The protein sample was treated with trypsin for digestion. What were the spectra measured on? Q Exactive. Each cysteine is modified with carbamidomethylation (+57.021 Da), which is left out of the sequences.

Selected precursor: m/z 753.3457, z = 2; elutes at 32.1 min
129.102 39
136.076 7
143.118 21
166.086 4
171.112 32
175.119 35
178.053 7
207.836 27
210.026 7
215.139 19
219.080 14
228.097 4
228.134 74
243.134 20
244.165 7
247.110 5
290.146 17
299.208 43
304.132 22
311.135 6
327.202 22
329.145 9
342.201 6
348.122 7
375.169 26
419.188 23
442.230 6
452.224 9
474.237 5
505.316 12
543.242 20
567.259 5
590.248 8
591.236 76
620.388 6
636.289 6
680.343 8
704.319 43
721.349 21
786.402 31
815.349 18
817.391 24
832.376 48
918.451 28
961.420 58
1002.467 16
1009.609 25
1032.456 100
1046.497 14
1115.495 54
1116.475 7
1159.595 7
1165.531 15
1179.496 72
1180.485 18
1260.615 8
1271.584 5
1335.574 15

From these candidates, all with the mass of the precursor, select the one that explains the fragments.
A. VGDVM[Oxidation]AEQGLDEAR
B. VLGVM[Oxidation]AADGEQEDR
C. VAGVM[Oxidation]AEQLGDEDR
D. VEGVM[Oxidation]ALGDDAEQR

C, namely VAGVM[Oxidation]AEQLGDEDR.

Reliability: high, 99%
Fragment assignments:
* 143.118 = a2
* 171.112 = b2
* 175.119 = y1
* 219.080 = int(M[Oxidation]A)
* 228.134 = b3
* 247.110 = int(VM[Oxidation])
* 290.146 = y2
* 299.208 = a4
* 304.132 = int(GVM[Oxidation])
* 311.135 = int(AEQ-H2O)
* 327.202 = b4
* 329.145 = int(AEQ)
* 348.122 = int(M[Oxidation]AE)
* 375.169 = int(AGVM[Oxidation])
* 419.188 = y3
* 442.230 = int(AEQL)
* 474.237 = b5
* 590.248 = y10^2
* 591.236 = y5
* 704.319 = y6
* 721.349 = prec-CH4SO^2
* 815.349 = y7-NH3
* 832.376 = y7
* 961.420 = y8
* 1032.456 = y9
* 1115.495 = y10-CH4SO
* 1179.496 = y10
* 1271.584 = y12-CH4SO
* 1335.574 = y12
Probable co-eluting peptide: EIVYSEPAGTTDPK (2+, m/z 753.87): b2 243.134, y2 244.165, b3 342.201, y8 786.402, y10 1002.467, y11 1165.531